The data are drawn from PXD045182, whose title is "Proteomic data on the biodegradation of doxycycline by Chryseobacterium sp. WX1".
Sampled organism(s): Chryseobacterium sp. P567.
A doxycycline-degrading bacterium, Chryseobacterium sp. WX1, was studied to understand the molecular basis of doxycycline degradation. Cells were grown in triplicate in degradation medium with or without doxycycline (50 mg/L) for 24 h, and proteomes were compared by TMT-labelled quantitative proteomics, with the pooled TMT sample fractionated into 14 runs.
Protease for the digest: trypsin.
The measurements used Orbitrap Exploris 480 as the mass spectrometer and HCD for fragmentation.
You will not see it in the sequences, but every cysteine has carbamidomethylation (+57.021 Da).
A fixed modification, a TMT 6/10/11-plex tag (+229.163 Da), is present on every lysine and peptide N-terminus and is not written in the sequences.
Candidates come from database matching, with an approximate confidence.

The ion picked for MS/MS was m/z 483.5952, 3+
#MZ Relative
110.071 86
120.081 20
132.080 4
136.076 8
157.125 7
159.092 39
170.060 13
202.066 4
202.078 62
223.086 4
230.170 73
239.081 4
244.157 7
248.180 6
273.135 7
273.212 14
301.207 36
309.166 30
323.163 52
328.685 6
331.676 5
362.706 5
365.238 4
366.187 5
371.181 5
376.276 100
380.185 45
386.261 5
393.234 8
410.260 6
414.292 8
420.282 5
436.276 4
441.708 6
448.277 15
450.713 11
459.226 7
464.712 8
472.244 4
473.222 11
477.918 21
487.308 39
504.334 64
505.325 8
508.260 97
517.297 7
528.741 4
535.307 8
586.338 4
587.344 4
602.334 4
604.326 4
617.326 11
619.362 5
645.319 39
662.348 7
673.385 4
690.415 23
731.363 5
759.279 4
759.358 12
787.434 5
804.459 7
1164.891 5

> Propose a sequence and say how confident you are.
YDHNWQK (very high, 99%)

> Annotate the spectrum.
immonium H 110.071
immonium Y 136.076
immonium W 159.092
tag ion 230.170
y2-NH3++ 244.157
b3++ 323.163
a1+ 365.238
b4-H2O++ 371.181
y1+ 376.276
b4++ 380.185
b1+ 393.234
b5-NH3++ 464.712
b5++ 473.222
prec-NH3+++ 477.918
y2-NH3+ 487.308
y2+ 504.334
b2+ 508.260
b6-NH3++ 528.741
a3+ 617.326
b3+ 645.319
y3-NH3+ 673.385
y3+ 690.415
a4+ 731.363
b4+ 759.358
y4-NH3+ 787.434
y4+ 804.459